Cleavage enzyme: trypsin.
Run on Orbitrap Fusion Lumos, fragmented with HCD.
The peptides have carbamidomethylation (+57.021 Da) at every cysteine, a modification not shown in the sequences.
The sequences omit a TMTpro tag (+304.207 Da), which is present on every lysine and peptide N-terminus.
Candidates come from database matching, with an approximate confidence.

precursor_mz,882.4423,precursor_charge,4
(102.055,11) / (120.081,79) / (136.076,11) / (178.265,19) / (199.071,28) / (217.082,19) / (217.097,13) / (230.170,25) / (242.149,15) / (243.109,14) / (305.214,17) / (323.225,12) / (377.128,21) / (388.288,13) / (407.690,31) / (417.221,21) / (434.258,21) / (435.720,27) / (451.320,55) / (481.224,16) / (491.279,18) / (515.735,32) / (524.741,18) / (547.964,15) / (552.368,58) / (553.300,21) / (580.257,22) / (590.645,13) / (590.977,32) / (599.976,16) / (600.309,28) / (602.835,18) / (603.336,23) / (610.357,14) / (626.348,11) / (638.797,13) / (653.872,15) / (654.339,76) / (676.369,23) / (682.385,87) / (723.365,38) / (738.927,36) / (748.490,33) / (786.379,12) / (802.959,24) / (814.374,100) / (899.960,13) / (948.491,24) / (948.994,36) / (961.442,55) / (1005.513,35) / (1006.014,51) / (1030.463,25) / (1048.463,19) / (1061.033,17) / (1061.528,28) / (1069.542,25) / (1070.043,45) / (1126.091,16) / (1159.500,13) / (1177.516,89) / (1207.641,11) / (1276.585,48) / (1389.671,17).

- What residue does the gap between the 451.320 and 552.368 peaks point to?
  The match is threonine (T): gap 101.048, residue mass 101.048.

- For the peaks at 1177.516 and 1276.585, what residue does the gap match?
  The peaks are 99.069 apart, matching valine (V) with residue mass 99.068.

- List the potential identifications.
  EGYCFSEVLQNMCQIGSSNRNPVTK
ID confidence: 99%

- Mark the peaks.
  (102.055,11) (immonium E) / (120.081,79) (immonium F) / (136.076,11) (immonium Y) / (178.265,19) (n/a) / (199.071,28) (SE-H2O internal) / (217.082,19) (SE internal) / (217.097,13) (n/a) / (230.170,25) (n/a) / (242.149,15) (LQ internal) / (243.109,14) (QN internal) / (305.214,17) (intact tag) / (323.225,12) (n/a) / (377.128,21) (n/a) / (388.288,13) (n/a) / (407.690,31) (n/a) / (417.221,21) (n/a) / (434.258,21) (b1+) / (435.720,27) (n/a) / (451.320,55) (y1+) / (481.224,16) (n/a) / (491.279,18) (b2+) / (515.735,32) (n/a) / (524.741,18) (n/a) / (547.964,15) (n/a) / (552.368,58) (y2+) / (553.300,21) (n/a) / (580.257,22) (n/a) / (590.645,13) (n/a) / (590.977,32) (n/a) / (599.976,16) (n/a) / (600.309,28) (n/a) / (602.835,18) (n/a) / (603.336,23) (n/a) / (610.357,14) (y8++) / (626.348,11) (a3+) / (638.797,13) (n/a) / (653.872,15) (y9++) / (654.339,76) (b3+) / (676.369,23) (n/a) / (682.385,87) (y10++) / (723.365,38) (n/a) / (738.927,36) (y11++) / (748.490,33) (y4+) / (786.379,12) (a4+) / (802.959,24) (y12++) / (814.374,100) (b4+) / (899.960,13) (n/a) / (948.491,24) (y14++) / (948.994,36) (y14++ iso1) / (961.442,55) (b5+) / (1005.513,35) (y15++) / (1006.014,51) (y15++ iso1) / (1030.463,25) (b6-H2O+) / (1048.463,19) (n/a) / (1061.033,17) (y16-NH3++) / (1061.528,28) (y16-NH3++ iso1) / (1069.542,25) (y16++) / (1070.043,45) (y16++ iso1) / (1126.091,16) (y17++) / (1159.500,13) (b7-H2O+) / (1177.516,89) (b7+) / (1207.641,11) (n/a) / (1276.585,48) (b8+) / (1389.671,17) (b9+).